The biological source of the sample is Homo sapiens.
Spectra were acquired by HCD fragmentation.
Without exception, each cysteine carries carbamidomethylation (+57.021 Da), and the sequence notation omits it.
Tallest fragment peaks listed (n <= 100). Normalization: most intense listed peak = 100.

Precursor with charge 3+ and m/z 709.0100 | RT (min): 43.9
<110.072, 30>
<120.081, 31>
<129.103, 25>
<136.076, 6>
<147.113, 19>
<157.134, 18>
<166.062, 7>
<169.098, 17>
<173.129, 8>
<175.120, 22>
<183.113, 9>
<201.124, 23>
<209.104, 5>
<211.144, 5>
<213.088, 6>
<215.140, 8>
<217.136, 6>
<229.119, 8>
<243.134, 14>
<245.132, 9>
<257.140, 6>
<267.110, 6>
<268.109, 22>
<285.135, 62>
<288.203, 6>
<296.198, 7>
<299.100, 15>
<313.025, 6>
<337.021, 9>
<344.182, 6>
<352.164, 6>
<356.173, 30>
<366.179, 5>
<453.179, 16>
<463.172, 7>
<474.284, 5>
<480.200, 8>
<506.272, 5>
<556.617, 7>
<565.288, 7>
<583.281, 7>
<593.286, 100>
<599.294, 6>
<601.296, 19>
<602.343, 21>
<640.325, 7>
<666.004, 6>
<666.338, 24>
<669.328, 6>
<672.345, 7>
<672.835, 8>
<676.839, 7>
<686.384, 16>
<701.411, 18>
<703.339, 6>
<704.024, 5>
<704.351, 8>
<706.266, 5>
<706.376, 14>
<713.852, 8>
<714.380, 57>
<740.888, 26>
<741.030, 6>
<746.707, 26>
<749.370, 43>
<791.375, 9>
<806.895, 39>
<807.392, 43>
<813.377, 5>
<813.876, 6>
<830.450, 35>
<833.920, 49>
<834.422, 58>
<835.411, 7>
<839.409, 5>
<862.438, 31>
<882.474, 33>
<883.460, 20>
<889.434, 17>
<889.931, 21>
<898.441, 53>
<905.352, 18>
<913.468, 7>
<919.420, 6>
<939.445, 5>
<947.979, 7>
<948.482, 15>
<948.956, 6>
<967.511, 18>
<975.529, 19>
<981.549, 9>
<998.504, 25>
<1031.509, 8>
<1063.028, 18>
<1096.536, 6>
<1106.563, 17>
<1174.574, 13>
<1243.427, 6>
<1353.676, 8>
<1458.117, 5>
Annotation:
110.072: immonium H
175.120: y_1
213.088: b_2-H2O
288.203: y_2
366.179: internal HEV
474.284: y_3
599.294: y_14+++
602.343: y_4
666.004: y_16+++
676.839: y_10++
701.411: y_5
703.339: prec-NH3+++
740.888: y_11++
830.450: y_6
833.920: y_13++
834.422: y_13++ isotope
889.434: y_14-H2O++
889.931: y_14-NH3++
898.441: y_14++
919.420: b_15++
947.979: y_15++
948.482: y_15++ isotope
967.511: y_7
998.504: y_16++
1063.028: prec++
Top hit: ETVEGEKQQEHEVQWLR
Assignment confidence: highly likely, 90%
Chemical formula: C91H141N27O32 | Calculated mass: 2124.0236 Da | Mass error: -7.3 ppm | Explained intensity: 30% | Protein: TNF receptor-associated factor 2 (TRAF2, Q12933) | Neutral mass: 2124.008 Da | Residues whose order the peaks leave open: G5-E6, Q8-E10